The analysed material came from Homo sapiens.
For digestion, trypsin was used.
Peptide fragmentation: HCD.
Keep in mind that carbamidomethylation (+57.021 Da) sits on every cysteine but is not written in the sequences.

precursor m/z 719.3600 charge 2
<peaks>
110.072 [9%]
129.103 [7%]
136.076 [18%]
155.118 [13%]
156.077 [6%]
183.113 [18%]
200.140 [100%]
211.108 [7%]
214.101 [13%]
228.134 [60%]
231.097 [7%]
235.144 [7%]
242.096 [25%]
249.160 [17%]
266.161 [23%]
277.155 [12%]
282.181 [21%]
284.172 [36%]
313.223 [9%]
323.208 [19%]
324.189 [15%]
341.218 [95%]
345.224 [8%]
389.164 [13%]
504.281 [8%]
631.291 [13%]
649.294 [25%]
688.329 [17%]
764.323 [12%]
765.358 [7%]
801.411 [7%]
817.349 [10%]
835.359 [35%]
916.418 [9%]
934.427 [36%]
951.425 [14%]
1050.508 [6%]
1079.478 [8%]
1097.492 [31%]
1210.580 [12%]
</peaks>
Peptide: NLLYVADSYN(deam)HK
Chance of being right: 90%
Modified residues: deamidation on N10
Formula: C65H96N16O21
Precursor error: +8.2 ppm
Backbone bonds with an ion: 7 of 11
From protein: NHL repeat-containing protein 2 (NHLRC2, Q8NBF2)
Position in protein: 487-498
Taxon: Homo sapiens
Observed mass: 1436.705 Da
Peak assignments: 110.072 (immonium H), 129.103 (y1-H2O), 136.076 (immonium Y), 200.140 (a2), 211.108 (b2-NH3), 228.134 (b2), 249.160 (LY-CO internal), 266.161 (y2-H2O), 277.155 (LY internal), 284.172 (y2), 313.223 (a3), 323.208 (b3-H2O), 324.189 (b3-NH3), 341.218 (b3), 504.281 (b4), 649.294 (y5), 764.323 (y6), 817.349 (y7-H2O), 835.359 (y7), 916.418 (y8-H2O), 934.427 (y8), 1079.478 (y9-H2O), 1097.492 (y9), 1210.580 (y10)